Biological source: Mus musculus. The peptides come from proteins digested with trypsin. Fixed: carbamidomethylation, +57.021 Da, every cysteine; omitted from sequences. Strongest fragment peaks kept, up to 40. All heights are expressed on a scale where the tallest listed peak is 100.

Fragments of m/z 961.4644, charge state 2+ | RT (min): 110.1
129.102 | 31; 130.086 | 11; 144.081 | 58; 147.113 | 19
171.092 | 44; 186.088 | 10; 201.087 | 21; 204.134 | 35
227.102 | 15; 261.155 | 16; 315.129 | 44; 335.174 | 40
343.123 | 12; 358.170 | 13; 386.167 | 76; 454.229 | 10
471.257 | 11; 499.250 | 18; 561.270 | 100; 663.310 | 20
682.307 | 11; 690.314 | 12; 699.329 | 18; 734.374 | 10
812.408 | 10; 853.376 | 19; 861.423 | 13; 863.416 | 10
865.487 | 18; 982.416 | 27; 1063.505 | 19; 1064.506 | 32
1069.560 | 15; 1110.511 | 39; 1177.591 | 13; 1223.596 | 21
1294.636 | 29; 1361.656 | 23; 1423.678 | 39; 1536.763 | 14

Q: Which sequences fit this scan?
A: AENAIEALKEYEPEMGK
Confidence in the match: 99%
Alternative assignments: none found

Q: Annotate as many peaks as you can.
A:
- 147.113: y1+
- 204.134: y2+
- 335.174: y3+
- 561.270: y5+
- 690.314: y6+
- 853.376: y7+
- 982.416: y8+
- 1110.511: y9+
- 1223.596: y10+
- 1294.636: y11+
- 1423.678: y12+
- 1536.763: y13+
- 861.423: y15++
- 201.087: b2+
- 315.129: b3+
- 386.167: b4+
- 499.250: b5+
- 699.329: b7+
- 812.408: b8+
- 1069.560: b10+
- 1361.656: b12+
- 129.102: y1-H2O+
- 130.086: y1-NH3+
- 682.307: b7-NH3+
- 358.170: a4+
- 471.257: a5+
- 186.088: internal NA
- 227.102: internal EP

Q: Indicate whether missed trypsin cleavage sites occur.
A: The sequence shows 1: after K9.

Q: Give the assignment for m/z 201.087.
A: m/z 201.087 is assigned as b2+, that is, the first 2 residues (AE), charge 1+.